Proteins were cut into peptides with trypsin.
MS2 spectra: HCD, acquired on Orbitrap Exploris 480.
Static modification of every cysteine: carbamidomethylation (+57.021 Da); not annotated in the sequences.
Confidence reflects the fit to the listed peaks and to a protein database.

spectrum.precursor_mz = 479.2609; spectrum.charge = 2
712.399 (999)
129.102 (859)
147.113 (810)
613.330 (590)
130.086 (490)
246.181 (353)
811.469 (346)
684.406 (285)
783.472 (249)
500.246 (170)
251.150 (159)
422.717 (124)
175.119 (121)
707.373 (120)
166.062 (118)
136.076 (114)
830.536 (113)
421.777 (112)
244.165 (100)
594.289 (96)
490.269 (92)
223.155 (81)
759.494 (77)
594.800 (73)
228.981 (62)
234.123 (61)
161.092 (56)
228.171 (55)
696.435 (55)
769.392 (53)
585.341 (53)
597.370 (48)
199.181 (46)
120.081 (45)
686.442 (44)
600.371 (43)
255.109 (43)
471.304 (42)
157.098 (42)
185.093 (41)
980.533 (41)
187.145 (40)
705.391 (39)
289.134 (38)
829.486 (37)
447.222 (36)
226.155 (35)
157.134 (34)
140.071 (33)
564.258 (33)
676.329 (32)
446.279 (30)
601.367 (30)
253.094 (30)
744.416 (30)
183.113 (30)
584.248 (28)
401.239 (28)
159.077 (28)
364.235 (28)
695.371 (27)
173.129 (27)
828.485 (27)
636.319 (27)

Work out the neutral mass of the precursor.
First m/z − 1.00728, then × 2: 956.507 Da.

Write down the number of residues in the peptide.
A total of 8 residues.

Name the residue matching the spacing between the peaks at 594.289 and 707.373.
The residue matching the gap of 113.084 is leucine or isoleucine (L/I), residue mass 113.084.

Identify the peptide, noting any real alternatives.
IHLFGNEK (98%)

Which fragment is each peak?
120.081 imm. F, 129.102 y1-H2O+, 130.086 y1-NH3+, 147.113 y1+, 223.155 a2+, 251.150 b2+, 289.134 y5-NH3++, 364.235 b3+, 422.717 y7++, 447.222 y4+, 594.289 y5+, 707.373 y6+

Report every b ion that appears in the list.
b2 and b3.